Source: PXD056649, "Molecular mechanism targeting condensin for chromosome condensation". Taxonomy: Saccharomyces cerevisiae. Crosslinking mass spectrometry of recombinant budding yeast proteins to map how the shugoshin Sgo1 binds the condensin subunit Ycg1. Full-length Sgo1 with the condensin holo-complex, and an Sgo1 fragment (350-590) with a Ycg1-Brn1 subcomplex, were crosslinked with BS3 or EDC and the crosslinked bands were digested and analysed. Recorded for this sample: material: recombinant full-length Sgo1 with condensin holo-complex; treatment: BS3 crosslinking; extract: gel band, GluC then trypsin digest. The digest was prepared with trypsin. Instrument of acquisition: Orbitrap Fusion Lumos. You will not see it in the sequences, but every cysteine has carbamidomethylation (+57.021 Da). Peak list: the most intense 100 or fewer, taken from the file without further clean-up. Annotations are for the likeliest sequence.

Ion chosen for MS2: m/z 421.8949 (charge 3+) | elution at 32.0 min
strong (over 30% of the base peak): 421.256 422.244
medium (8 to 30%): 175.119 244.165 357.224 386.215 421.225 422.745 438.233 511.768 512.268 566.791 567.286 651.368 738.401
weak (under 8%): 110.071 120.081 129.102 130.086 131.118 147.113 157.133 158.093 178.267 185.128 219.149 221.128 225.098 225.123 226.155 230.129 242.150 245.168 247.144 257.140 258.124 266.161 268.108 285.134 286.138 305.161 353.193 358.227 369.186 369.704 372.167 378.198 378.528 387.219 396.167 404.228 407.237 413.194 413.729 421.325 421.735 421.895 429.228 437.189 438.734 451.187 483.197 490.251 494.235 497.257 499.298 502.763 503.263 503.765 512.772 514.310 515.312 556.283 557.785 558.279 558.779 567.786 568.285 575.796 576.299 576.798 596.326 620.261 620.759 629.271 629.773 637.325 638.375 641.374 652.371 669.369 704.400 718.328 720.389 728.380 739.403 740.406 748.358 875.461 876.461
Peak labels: imm(H) = 110.071 | imm(F) = 120.081 | y1-NH3 = 158.093 | y1 = 175.119 | internal HS = 225.098 | b2-NH3 = 225.123 | internal KP = 226.155 | b2 = 242.150 | internal FH-CO = 257.140 | internal HK = 266.161 | internal FH = 285.134 | internal FH isotope = 286.138 | internal SHK = 353.193 | y3-NH3 = 369.186 | y6^2+ = 369.704 | internal FHS = 372.167 | y3 = 386.215 | y3 isotope = 387.219 | internal QFH = 413.194 | parent^3+ = 421.895 | y7-H2O^2+ = 429.228 | y7^2+ = 438.233 | y7^2+ isotope = 438.734 | internal HSHK = 490.251 | y8-H2O^2+ = 502.763 | y8-H2O^2+ isotope = 503.263 | y8-H2O^2+ 2nd isotope = 503.765 | y8^2+ = 511.768 | y8^2+ isotope = 512.268 | y8^2+ 2nd isotope = 512.772 | y4 = 514.310 | y4 isotope = 515.312 | y9-H2O^2+ = 566.791 | y9-NH3^2+ = 567.286 | y9-NH3^2+ isotope = 567.786 | y9-NH3^2+ 2nd isotope = 568.285 | y9^2+ = 575.796 | y9^2+ isotope = 576.299 | y9^2+ 2nd isotope = 576.798 | y5 = 651.368 | y5 isotope = 652.371 | y6-H2O = 720.389 | y6 = 738.401 | y6 isotope = 739.403 | y6 2nd isotope = 740.406 | y7 = 875.461 | y7 isotope = 876.461
Potential peptides:
1) IQFHSHKPNR - firm
PTMs: none
Chemical formula: C56H86N20O14
Mass error: -0.3 ppm
Intensity explained: 42%
Cleavages seen: 8 of 9
From protein: Zinc-responsive transcriptional regulator ZAP1 (ZAP1, P47043)
Species: Saccharomyces cerevisiae
Neutral mass: 1262.663 Da